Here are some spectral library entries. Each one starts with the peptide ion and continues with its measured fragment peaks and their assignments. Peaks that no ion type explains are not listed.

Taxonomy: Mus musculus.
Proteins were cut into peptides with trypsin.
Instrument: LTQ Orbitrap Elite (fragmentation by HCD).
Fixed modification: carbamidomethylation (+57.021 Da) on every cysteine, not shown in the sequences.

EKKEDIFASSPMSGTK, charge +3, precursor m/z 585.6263
120.081  85 = F immonium
129.102  88 = y1-H2O
130.086  12 = y1-NH3
147.112  16 = y1
191.118  16 = internal FA-CO
219.113  11 = internal FA
240.134  15 = b2-H2O
258.142  7 = b2
305.183  14 = y3
306.654  10 = b5-H2O²⁺
310.657  28 = y6²⁺
354.174  7 = y7²⁺
392.214  28 = y4
486.253  7 = internal KEDI
523.252  17 = y5
602.293  8 = y6-H2O
612.300  17 = b5-H2O
620.308  100 = y6
630.308  8 = b5
707.343  30 = y7
725.380  15 = b6-H2O
743.393  8 = b6
794.370  70 = y8
847.402  8 = y9-H2O
865.407  53 = y9
890.453  8 = b7
1012.477  14 = y10
Confidence: firm, 99%

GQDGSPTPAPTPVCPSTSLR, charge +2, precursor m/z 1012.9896
169.097  10 = internal PA
171.113  10 = internal PT-CO
175.120  19 = y1
181.098  10 = internal PT-H2O
186.088  6 = b2
199.108  19 = internal PT
367.199  8 = internal PTPA
427.159  10 = b5-H2O
607.806  11 = y11²⁺
625.256  10 = b7-H2O
660.367  24 = y6
691.859  23 = y13²⁺
790.919  13 = y15²⁺
793.352  9 = b9-H2O
820.397  25 = y7
1016.522  57 = y9
1117.582  9 = y10
1214.619  100 = y11
1285.666  14 = y12
1365.685  14 = y13-NH3
1382.712  98 = y13
1580.811  31 = y15
Confidence: firm, 99%

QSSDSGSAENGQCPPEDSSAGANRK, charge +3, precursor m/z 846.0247
129.102  8 = y1-H2O
133.043  8 = C(cam) immonium
188.103  9 = a2
198.087  6 = b2-H2O
199.071  6 = b2-NH3
203.066  5 = internal SD
216.098  11 = b2
395.712  5 = y8²⁺
400.147  7 = b4-H2O
401.132  8 = b4-NH3
439.182  7 = internal PPED
488.164  11 = b5-NH3
545.316  9 = y5
566.273  19 = y11²⁺
605.795  4 = y12-H2O²⁺
606.292  7 = y12-NH3²⁺
614.799  100 = y12²⁺
632.222  4 = b7-NH3
694.815  15 = y13²⁺
702.269  5 = b8-H2O
703.385  6 = y7
787.355  13 = y15²⁺
790.415  20 = y8
831.312  7 = b9-H2O
840.023  9 = prec-H2O³⁺
840.353  25 = prec-NH3³⁺
844.377  7 = y16²⁺
905.442  10 = y9
908.895  5 = y17²⁺
909.399  10 = y17²⁺ 13C
1016.446  10 = y20²⁺
1016.940  15 = y20²⁺ 13C
1059.957  6 = y21²⁺
1060.458  13 = y21²⁺ 13C
1130.434  6 = b12-H2O
1160.990  5 = y23²⁺
1211.567  4 = y12-NH3
1228.589  56 = y12
1290.463  6 = b13-H2O
1291.459  8 = b13-NH3
1388.616  8 = y13
Confidence: firm, 99%